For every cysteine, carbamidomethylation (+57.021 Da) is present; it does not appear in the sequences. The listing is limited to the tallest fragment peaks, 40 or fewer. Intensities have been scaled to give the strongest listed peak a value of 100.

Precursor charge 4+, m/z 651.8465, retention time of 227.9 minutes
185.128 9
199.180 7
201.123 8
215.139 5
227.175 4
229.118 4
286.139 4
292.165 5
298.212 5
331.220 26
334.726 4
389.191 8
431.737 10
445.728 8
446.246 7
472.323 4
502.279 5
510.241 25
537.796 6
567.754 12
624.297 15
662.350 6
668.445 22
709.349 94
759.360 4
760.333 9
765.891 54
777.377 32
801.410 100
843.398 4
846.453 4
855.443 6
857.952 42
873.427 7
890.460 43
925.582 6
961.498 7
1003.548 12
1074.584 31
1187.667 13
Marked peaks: {"y2": 331.220, "y3": 446.246, "y8(2+)": 510.241, "y9(2+)": 567.754, "y10(2+)": 624.297, "y12(2+)": 709.349, "y13(2+)": 765.891, "y14(2+)": 801.410, "b2": 292.165, "b5": 662.350, "b6": 777.377, "b6(2+)": 389.191, "b7": 890.460, "b8": 1003.548, "b8(2+)": 502.279, "b9": 1074.584, "b9(2+)": 537.796, "b10": 1187.667, "b6-H2O": 759.360, "b7-NH3": 873.427, "internal IA": 185.128, "internal II-CO": 199.180, "internal LS": 201.123, "internal II": 227.175, "internal DI": 229.118, "internal GLD": 286.139, "internal IIA": 298.212}
Best match: YKELQDIIAILGLDELSEDDRR (99%)
Mods: none
Calculated monoisotopic mass: 2603.3443 Da
Error: +4.8 ppm
Backbone bonds with an ion: 12 of 21
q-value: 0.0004
Observed mass: 2603.357 Da

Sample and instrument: Recorded for this sample: organism: Synechococcus; treatment: cyanophage infection. Proteins were subjected to digestion with trypsin. Instrument: Q Exactive; fragmentation: HCD.